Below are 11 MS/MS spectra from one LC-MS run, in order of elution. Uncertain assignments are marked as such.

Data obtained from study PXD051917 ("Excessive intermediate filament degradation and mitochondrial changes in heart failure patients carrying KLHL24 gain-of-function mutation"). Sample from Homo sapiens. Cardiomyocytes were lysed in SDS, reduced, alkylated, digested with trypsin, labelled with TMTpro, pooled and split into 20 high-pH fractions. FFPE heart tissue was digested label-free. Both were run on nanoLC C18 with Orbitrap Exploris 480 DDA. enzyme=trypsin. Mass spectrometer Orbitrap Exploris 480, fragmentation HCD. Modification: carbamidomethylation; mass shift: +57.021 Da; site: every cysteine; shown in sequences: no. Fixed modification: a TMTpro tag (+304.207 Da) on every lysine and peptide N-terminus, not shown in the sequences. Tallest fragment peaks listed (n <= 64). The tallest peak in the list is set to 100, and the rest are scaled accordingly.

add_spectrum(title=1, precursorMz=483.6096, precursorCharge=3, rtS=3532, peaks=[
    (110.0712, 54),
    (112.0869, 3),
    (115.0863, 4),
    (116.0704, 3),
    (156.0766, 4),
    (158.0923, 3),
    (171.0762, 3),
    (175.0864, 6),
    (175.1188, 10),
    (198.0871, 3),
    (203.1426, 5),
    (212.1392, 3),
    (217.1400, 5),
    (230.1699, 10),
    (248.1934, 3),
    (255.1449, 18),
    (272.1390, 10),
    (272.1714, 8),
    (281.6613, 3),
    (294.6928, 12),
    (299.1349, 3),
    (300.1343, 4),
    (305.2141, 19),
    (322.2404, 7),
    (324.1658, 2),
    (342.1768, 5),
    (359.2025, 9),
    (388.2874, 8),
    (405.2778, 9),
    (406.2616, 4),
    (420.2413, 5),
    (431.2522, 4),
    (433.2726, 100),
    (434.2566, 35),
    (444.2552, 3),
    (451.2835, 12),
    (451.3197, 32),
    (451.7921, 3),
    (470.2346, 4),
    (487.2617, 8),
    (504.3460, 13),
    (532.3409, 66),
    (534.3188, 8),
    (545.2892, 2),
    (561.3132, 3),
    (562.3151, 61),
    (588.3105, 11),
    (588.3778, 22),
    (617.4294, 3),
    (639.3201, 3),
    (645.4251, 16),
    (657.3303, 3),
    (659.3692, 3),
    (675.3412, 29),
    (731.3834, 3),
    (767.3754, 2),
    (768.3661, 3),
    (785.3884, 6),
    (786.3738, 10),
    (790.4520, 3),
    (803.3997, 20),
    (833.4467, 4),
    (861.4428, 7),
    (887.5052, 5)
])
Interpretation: QVLQSTQSPR with an M+1 precursor - 0.90
Elemental formula: C55[13C]7H107N17[15N]2O20
Protein: PALM2-AKAP2 fusion protein (PALM2AKAP2, Q9Y2D5)
Assignments:
immonium R-NH3: 112.0869
y1-NH3: 158.0923
y1: 175.1188
y2-NH3: 255.1449
y2: 272.1714
tag ion: 305.2141
y3-NH3: 342.1768
y3: 359.2025
a1: 405.2778
b1: 433.2726
y4-NH3: 470.2346
y4: 487.2617
a2: 504.3460
b2: 532.3409
y5: 588.3105
a3: 617.4294
b3: 645.4251
y6-H2O: 657.3303
y6: 675.3412
y7-H2O: 785.3884
y7-NH3: 786.3738
y7: 803.3997

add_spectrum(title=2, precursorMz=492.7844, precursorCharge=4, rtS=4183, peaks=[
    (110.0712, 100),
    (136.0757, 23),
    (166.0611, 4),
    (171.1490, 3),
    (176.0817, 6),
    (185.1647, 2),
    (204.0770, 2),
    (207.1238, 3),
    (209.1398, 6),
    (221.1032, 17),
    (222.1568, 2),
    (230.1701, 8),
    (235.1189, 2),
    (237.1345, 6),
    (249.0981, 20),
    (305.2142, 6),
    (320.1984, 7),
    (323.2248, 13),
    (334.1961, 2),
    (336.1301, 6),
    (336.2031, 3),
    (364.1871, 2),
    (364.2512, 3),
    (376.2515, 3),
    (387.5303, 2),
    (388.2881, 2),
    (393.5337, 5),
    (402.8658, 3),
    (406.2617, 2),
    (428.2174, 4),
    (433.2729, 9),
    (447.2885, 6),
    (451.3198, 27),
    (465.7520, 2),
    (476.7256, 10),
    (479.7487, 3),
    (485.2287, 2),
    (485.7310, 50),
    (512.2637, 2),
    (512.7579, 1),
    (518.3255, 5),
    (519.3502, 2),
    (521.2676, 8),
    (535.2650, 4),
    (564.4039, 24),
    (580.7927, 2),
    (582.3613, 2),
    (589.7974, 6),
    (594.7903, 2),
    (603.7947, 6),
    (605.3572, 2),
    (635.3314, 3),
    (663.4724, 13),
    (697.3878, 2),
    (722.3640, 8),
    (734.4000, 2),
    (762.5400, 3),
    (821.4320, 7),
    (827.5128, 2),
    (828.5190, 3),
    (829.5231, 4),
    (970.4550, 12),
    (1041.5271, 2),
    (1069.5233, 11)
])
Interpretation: QHSSQ[Ammonia-loss]DVHVVLK - 0.55; else Q[Ammonia-loss]HSSQDVHVVLK - 0.05; else anything else - 0.40
The fragments leave the site open.
Assignments for the first candidate:
immonium H: 110.0712
internal VH-CO: 209.1398
internal VH: 237.1345
tag ion: 305.2142
internal VHV: 336.2031
b4-NH3++: 364.1871
b8+++: 402.8658
b5++: 428.2174
b1: 433.2729
y1: 451.3198
b6-H2O++: 476.7256
b6++: 485.7310
b7++: 535.2650
y2: 564.4039
b8-H2O++: 594.7903
b8++: 603.7947
y3: 663.4724
y4: 762.5400
b6: 970.4550
a7: 1041.5271
b7: 1069.5233

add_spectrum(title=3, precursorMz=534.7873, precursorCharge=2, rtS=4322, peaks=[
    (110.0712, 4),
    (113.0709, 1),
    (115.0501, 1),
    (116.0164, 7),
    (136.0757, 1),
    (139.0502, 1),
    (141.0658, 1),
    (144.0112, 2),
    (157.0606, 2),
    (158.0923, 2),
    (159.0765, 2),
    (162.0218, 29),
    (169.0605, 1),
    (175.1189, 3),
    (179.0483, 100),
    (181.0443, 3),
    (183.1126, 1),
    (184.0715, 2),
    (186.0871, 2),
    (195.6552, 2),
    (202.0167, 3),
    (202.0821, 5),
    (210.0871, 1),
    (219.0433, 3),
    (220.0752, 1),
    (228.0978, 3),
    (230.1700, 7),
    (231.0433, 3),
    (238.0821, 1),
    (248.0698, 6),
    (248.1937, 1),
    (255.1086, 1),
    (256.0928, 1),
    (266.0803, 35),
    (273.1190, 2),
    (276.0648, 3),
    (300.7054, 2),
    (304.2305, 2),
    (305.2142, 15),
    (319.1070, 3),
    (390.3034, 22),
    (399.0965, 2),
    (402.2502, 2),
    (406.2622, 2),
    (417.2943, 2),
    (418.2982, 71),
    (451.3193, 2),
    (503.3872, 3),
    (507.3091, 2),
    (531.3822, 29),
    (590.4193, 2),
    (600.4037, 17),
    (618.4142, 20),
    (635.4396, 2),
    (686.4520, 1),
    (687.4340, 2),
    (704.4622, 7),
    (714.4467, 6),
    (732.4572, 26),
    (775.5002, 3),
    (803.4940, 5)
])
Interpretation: IISNASC - 0.95
Elemental formula: C38[13C]7H78N10[15N]2O15S
Assignments:
internal AS-H2O: 141.0658
internal NA-CO: 158.0923
internal AS: 159.0765
y1: 179.0483
internal SN-H2O: 184.0715
internal NA: 186.0871
internal SN: 202.0821
y2-H2O: 248.0698
internal SNA-H2O: 255.1086
y2: 266.0803
internal SNA: 273.1190
tag ion: 305.2142
y3-H2O: 319.1070
a1: 390.3034
b1: 418.2982
a2: 503.3872
b2: 531.3822
a3: 590.4193
b3-H2O: 600.4037
b3: 618.4142
a4: 704.4622
b4-H2O: 714.4467
b4: 732.4572
a5: 775.5002
b5: 803.4940

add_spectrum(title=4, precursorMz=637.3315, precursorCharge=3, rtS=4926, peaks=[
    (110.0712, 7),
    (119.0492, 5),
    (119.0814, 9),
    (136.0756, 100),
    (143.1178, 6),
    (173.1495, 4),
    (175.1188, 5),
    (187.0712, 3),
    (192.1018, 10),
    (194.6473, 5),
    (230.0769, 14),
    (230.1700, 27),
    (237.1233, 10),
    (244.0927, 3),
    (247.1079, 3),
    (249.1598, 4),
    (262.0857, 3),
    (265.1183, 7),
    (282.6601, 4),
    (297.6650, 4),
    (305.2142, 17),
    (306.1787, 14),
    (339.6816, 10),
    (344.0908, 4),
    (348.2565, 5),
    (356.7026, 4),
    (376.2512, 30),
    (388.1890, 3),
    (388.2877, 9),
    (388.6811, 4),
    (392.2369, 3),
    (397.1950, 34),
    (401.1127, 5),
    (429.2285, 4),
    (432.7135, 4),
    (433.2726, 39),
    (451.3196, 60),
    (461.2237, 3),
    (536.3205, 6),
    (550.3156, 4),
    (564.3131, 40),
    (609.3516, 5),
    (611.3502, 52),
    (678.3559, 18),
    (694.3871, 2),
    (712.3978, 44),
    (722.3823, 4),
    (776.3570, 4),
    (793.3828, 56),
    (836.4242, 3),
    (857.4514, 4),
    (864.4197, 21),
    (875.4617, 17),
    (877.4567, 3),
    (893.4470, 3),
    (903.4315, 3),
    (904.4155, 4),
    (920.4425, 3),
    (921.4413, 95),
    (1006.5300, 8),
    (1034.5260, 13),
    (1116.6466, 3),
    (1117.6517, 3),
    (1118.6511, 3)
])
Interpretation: AGMNDAGLYTCK with an M+1 precursor - 0.99
Elemental formula: C69[13C]14H135N17[15N]4O25S2
Protein: Titin (TTN, Q8WZ42)
Assignments:
immonium Y: 136.0756
internal DA: 187.0712
internal ND: 230.0769
internal YT-CO: 237.1233
internal DAG: 244.0927
internal YT-H2O: 247.1079
internal TC: 262.0857
internal YT: 265.1183
y2-NH3++: 297.6650
tag ion: 305.2142
y2++: 306.1787
a1: 348.2565
y3++: 356.7026
b1: 376.2512
y4-H2O++: 429.2285
b2: 433.2726
y1: 451.3196
a3: 536.3205
b3: 564.3131
y2: 611.3502
b4: 678.3559
y3-H2O: 694.3871
y3: 712.3978
b5-NH3: 776.3570
b5: 793.3828
a6: 836.4242
y4-H2O: 857.4514
b6: 864.4197
y4: 875.4617
a7: 893.4470
b7-H2O: 903.4315
b7-NH3: 904.4155
b7: 921.4413
a8: 1006.5300
b8: 1034.5260

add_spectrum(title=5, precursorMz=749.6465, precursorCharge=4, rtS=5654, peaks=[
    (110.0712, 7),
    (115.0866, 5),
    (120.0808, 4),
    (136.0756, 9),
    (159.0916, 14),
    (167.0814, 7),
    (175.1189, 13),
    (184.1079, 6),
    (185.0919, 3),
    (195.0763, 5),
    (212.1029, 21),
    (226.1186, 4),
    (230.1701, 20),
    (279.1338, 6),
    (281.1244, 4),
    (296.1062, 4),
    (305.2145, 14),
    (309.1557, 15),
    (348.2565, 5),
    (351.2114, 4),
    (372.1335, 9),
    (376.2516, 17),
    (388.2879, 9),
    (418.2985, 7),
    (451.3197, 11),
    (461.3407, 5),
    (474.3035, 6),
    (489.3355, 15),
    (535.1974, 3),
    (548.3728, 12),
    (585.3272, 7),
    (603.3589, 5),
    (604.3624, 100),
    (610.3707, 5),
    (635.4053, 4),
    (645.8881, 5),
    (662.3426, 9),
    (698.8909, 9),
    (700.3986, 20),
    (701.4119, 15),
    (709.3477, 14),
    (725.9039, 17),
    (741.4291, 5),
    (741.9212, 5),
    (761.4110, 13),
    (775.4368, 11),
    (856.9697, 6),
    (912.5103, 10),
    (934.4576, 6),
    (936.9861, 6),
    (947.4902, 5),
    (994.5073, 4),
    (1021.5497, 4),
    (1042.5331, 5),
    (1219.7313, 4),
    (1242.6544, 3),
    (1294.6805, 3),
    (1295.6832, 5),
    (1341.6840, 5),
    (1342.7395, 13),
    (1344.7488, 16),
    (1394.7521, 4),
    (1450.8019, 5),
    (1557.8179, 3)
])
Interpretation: ALDPPNPNCYVCASKPEVTVR - 0.99
Elemental formula: C118[13C]14H213N31[15N]4O39S2
Protein: SUMO-activating enzyme subunit 2 (UBA2, Q9UBT2)
Assignments:
immonium Y: 136.0756
y1: 175.1189
internal PN-CO: 184.1079
internal PN: 212.1029
tag ion: 305.2145
internal PPN: 309.1557
a1: 348.2565
internal PNC: 372.1335
b1: 376.2516
a2: 461.3407
y4: 474.3035
b2: 489.3355
internal PNCY: 535.1974
b3: 604.3624
y8++: 610.3707
y9++: 645.8881
y6: 700.3986
b4: 701.4119
y10++: 725.9039
y11++: 775.4368
y12++: 856.9697
b6: 912.5103
y13++: 936.9861
y15++: 1042.5331
y8: 1219.7313
y10: 1450.8019

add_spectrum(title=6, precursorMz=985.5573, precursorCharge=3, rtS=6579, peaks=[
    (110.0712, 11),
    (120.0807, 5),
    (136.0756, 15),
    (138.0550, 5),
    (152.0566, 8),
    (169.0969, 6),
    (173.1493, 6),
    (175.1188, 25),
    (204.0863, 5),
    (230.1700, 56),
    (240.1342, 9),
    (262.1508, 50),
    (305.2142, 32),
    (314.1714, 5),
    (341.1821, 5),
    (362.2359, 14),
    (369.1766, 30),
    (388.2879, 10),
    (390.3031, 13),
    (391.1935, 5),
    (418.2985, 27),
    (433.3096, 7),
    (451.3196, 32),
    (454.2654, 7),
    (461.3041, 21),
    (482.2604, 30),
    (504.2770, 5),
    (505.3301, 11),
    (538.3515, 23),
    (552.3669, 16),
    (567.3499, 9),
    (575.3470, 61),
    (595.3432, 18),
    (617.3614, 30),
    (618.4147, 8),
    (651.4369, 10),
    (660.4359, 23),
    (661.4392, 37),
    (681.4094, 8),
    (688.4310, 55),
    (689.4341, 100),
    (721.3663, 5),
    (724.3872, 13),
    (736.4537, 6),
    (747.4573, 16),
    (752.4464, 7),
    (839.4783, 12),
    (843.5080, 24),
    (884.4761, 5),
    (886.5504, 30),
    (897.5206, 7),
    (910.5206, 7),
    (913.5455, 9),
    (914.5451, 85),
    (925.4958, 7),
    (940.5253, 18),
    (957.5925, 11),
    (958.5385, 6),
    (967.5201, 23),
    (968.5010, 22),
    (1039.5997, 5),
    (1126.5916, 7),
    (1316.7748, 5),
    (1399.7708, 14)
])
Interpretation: ISLEYSELQDKVTSAETK with an M+1 precursor - 0.99
Elemental formula: C112[13C]21H220N24[15N]6O43
Protein: E3 ubiquitin-protein ligase BRE1B (RNF40, O75150)
Assignments:
immonium Y: 136.0756
tag ion: 305.2142
a1: 390.3031
b1: 418.2985
y1-H2O: 433.3096
y1: 451.3196
b2: 505.3301
y2: 552.3669
b3: 618.4147
y3: 681.4094
y8++: 736.4537
b4: 747.4573
y4: 752.4464
y5: 839.4783
b5: 910.5206
y11++: 914.5451
y6: 940.5253
y7: 1039.5997
b7: 1126.5916

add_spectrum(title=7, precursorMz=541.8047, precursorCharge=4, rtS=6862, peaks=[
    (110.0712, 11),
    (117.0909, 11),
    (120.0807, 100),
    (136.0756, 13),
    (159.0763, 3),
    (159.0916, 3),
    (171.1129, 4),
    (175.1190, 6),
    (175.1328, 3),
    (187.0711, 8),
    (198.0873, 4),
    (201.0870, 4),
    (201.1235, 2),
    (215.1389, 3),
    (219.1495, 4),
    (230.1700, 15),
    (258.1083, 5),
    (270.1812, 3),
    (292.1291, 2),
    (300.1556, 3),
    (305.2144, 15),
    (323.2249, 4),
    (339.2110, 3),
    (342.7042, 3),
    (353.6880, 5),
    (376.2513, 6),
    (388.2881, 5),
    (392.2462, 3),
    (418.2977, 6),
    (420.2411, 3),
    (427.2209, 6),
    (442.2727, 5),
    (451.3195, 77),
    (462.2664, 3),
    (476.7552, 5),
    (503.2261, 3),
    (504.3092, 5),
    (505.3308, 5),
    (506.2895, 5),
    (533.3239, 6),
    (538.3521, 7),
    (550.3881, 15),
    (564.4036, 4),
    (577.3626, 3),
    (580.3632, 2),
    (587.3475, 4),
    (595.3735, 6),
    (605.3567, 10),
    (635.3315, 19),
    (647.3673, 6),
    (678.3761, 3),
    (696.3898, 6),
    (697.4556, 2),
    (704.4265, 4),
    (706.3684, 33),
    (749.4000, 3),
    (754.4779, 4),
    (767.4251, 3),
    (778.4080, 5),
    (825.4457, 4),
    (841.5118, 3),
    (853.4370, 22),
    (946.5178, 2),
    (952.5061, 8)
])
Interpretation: SGGEAFVLGEASGFVK with an M+1 precursor - 0.99
Elemental formula: C86[13C]14H157N19[15N]4O29
Protein: Sorting nexin-18 (SNX18, Q96RF0)
Assignments:
immonium F: 120.0807
internal AS: 159.0763
internal LG: 171.1129
internal GE: 187.0711
internal EA: 201.0870
internal GEA: 258.1083
internal VLG: 270.1812
internal SGF: 292.1291
internal LGE: 300.1556
tag ion: 305.2144
b1: 392.2462
y1: 451.3195
b3: 506.2895
y2: 550.3881
b4: 635.3315
y10-NH3++: 647.3673
a5: 678.3761
y3: 697.4556
b5: 706.3684
y4: 754.4779
a6: 825.4457
y5: 841.5118
b6: 853.4370
b7: 952.5061

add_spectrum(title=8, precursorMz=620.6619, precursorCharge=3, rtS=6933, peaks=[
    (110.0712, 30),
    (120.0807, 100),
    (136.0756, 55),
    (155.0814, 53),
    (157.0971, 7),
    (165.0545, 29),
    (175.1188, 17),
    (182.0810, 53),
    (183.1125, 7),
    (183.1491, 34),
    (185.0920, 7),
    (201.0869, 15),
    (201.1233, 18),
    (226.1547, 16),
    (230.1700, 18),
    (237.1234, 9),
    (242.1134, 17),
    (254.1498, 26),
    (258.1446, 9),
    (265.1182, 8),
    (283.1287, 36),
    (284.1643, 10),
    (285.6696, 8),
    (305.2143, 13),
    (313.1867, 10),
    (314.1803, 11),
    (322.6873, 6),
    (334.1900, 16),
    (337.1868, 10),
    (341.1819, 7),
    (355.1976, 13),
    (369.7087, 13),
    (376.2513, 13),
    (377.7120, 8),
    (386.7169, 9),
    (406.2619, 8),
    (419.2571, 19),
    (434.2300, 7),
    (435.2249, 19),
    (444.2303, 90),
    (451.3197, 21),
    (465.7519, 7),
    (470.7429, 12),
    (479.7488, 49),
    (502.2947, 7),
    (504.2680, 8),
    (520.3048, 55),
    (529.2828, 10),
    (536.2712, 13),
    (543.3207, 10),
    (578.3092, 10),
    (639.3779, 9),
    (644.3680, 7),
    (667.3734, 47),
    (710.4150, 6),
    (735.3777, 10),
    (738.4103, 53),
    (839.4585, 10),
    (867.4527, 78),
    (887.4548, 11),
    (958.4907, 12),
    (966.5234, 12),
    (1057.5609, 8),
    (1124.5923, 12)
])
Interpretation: NTFAEVTGLSPGVTY - 0.99
Elemental formula: C78[13C]7H131N17[15N]2O27
Protein: Fibronectin (FN1, P02751)
Assignments:
immonium F: 120.0807
immonium Y: 136.0756
internal PG: 155.0814
internal GV: 157.0971
y1: 182.0810
internal VT-H2O: 183.1125
internal SP: 185.0920
internal AE: 201.0869
internal VT: 201.1233
internal SPG: 242.1134
internal PGV: 254.1498
internal VTG: 258.1446
y2-H2O: 265.1182
y2: 283.1287
tag ion: 305.2143
internal SPGV: 341.1819
internal GLSP: 355.1976
b1: 419.2571
b2-H2O: 502.2947
b2: 520.3048
y5: 536.2712
a3: 639.3779
b3: 667.3734
a4: 710.4150
b4: 738.4103
a5: 839.4585
b5: 867.4527
b6: 966.5234
b8: 1124.5923

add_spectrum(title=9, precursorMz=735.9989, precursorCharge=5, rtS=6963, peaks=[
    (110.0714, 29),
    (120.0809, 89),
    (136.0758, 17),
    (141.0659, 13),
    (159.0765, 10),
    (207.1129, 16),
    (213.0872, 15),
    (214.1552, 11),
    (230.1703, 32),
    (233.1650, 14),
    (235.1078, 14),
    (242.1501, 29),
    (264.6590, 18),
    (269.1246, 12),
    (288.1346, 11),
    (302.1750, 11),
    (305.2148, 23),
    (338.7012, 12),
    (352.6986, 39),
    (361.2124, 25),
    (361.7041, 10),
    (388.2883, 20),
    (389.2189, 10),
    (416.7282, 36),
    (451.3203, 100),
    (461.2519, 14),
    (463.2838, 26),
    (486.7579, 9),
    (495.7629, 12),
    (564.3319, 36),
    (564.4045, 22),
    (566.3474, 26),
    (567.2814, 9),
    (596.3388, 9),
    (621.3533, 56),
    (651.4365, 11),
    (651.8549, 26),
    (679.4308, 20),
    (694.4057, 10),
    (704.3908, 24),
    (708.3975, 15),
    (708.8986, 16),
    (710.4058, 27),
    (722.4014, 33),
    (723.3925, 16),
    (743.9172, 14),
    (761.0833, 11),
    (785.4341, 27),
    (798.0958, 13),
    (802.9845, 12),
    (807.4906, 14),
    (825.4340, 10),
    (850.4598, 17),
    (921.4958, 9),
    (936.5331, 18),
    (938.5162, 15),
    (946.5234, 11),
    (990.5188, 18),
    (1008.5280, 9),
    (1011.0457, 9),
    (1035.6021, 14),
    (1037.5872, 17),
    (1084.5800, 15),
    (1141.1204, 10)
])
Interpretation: SAVDQAGGAQIVIDHLRSLCSITDPANEK with an M+2 precursor - 0.60; else anything else - 0.40
Assignments:
immonium H: 110.0714
tag ion: 305.2148
y3-H2O++: 338.7012
y1: 451.3203
b2: 463.2838
y3: 694.4057
b8: 990.5188

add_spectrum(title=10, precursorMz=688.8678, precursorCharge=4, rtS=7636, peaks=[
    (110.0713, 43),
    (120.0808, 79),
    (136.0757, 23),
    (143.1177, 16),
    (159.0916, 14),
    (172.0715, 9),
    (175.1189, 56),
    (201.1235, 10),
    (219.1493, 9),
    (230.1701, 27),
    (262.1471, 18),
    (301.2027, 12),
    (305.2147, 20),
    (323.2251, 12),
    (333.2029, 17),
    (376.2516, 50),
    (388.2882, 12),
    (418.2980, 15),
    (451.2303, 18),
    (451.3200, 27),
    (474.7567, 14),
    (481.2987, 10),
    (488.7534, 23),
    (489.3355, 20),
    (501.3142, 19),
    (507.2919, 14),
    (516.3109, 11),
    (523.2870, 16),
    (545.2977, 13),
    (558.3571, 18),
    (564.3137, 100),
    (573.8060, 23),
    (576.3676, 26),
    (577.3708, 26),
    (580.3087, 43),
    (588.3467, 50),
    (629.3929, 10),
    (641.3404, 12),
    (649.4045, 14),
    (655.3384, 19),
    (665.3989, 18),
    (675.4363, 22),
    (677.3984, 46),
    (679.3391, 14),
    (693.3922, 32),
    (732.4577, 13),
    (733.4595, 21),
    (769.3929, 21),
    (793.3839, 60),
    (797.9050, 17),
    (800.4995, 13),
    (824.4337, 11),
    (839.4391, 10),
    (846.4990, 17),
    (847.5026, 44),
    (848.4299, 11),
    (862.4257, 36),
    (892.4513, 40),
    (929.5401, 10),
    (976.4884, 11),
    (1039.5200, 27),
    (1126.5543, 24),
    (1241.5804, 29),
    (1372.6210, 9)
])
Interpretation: AVCGFHLGYLDGEVELVSGVVAR with an M+1 precursor - 0.99
Elemental formula: C117[13C]7H196N30[15N]2O36S
Protein: Synaptic vesicle membrane protein VAT-1 homolog (VAT1, Q99536)
Assignments:
immonium H: 110.0713
immonium F: 120.0808
immonium Y: 136.0757
y1: 175.1189
tag ion: 305.2147
b1: 376.2516
b6++: 488.7534
y5: 501.3142
b7++: 545.2977
b8++: 573.8060
y6: 588.3467
b9++: 655.3384
b11++: 769.3929
b12++: 797.9050
y8: 800.4995
b5: 839.4391
b13++: 862.4257
y9: 929.5401

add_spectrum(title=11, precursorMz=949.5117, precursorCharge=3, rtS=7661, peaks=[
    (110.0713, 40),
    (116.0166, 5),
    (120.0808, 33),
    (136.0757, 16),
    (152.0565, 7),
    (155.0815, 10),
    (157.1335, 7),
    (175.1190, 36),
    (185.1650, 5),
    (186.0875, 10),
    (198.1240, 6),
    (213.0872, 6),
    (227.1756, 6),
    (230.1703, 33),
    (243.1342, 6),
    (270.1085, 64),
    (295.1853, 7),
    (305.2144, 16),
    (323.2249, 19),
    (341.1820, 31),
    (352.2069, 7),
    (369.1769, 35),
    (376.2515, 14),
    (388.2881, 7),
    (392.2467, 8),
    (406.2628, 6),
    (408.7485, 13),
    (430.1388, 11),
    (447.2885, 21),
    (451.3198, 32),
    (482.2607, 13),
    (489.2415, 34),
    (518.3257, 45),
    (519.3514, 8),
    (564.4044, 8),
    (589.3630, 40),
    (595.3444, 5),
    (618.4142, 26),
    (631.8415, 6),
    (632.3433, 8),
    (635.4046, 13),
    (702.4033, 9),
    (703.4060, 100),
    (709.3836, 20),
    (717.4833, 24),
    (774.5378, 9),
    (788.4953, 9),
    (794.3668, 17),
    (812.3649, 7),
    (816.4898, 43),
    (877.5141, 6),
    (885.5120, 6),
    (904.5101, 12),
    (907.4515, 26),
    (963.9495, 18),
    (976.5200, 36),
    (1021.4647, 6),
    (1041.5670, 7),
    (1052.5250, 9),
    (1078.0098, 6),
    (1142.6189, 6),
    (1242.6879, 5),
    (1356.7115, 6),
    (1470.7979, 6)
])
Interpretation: TLVVCEGQALLDVTHSELTVTVR with an M+2 precursor - 0.55; else TLVVCEGQ[Deamidated]ALLDVTHSELTVTVR with an M+1 precursor - 0.35
The 1 Da shift has two readings: isotope or deamidation.
Protein: Laminin subunit alpha-5 (LAMA5, O15230)
Assignments for the first candidate:
immonium H: 110.0713
y1: 175.1190
tag ion: 305.2144
b1: 406.2628
b2: 519.3514
b3: 618.4142
b4: 717.4833
b5: 877.5141
y8: 904.5101
y9: 1041.5670
y10: 1142.6189
y12: 1356.7115